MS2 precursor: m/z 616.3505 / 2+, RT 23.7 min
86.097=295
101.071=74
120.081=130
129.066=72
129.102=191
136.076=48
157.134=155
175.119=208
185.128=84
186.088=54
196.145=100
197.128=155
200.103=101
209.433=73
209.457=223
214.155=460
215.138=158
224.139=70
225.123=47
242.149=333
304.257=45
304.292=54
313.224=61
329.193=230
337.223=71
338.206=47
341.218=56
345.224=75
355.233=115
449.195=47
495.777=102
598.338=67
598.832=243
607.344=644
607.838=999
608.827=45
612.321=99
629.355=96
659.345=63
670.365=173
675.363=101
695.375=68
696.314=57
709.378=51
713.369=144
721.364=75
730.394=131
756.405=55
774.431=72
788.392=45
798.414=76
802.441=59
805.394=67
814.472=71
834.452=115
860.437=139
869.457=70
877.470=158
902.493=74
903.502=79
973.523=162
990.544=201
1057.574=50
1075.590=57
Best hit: QILFTGSRPGR (secure, 99%)
PTMs: none
Mass error: +2.5 ppm
Explained intensity: 58%
Bond coverage: 5 of 10
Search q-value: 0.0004
Source protein: Microneme protein MIC2 (TGGT1_201780, A0A125YK19)
Position in protein: 166-176
Order not fixed by the main ion series: Q1-I2, T5-R8, P9-G10
Fragment matches: 607.838 [prec-NH3++], 607.344 [prec-H2O++], 214.155 [a2], 242.149 [b2], 86.097 [L/I immonium], 329.193 [y3], 175.119 [y1], 990.544 [y9], 973.523 [y9-NH3], 877.470 [y8], 713.369 [y7-NH3], 860.437 [y8-NH3], 730.394 [y7], 120.081 [F immonium], 355.233 [b3], 495.777 [y9++], 612.321 [y6-NH3], 903.502 [b8], 101.071 [a1], 337.223 [b3-H2O], 224.139 [b2-H2O], 1057.574 [b10], 225.123 [b2-NH3], 338.206 [b3-NH3]

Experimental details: In terms of species, the sample is from Toxoplasma gondii GT1. The enzyme used for digestion was trypsin. Source instrument: Q Exactive.